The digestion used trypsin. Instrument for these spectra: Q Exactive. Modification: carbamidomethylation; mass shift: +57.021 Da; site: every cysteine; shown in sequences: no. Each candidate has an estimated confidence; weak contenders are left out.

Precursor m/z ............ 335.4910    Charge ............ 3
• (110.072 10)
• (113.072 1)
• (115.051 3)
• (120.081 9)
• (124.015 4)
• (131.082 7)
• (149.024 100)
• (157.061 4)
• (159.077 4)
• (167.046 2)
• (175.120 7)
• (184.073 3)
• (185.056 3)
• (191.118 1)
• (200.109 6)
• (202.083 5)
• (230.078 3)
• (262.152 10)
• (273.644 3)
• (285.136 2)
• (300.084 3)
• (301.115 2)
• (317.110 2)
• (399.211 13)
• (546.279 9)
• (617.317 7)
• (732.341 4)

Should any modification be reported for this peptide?
No, none.

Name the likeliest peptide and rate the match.
ASNDAFHSR 0.99

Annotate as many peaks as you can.
y3	399.211
imm(H)	110.072
y2	262.152
y4	546.279
imm(F)	120.081
y5	617.317
y1	175.120
a2	131.082
y3 2+	200.109
y6	732.341
b2	159.077
y4 2+	273.644
internal-SND	317.110
internal-NDA	301.115

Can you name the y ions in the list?
y1, y2, y3, y4, y5 and y6.

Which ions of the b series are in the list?
b2.